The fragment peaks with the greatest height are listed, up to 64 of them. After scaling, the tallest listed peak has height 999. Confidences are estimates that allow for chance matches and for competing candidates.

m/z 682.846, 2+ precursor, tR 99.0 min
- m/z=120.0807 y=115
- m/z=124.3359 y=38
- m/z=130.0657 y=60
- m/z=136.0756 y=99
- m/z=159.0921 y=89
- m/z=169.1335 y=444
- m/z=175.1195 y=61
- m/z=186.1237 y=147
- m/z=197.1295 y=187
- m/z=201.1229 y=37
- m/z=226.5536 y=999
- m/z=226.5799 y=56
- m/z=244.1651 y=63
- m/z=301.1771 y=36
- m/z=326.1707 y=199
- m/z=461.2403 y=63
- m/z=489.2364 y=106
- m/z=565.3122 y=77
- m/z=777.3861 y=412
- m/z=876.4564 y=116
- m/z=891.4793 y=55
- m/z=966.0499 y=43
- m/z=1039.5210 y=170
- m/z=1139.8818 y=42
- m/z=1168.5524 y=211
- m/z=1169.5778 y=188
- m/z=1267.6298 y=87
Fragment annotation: 175.1195: y1 +R, 565.3122: y4 +QYV, 777.3861: y6 +PD, 876.4564: y7 +V, 1039.5210: y8 +Y, 1168.5524: y9 +E, 1267.6298: y10 +V, 197.1295: b2 +PV, 326.1707: b3 +E, 489.2364: b4 +Y, 169.1335: a2, 461.2403: a4, 136.0756: imm(Y)
Proposed peptides: {"PVEYVPDQYVR": 0.99}
Chemical formula: C63H93N15O19 | Theoretical neutral mass: 1363.6772 Da | Share of listed intensity explained: 53% | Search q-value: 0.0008 | Specificity: one end was not made by the enzyme | Residues whose order the peaks leave open: P6-D7, Q8-V10

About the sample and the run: Enzyme: trypsin. Source instrument: Orbitrap Exploris 480.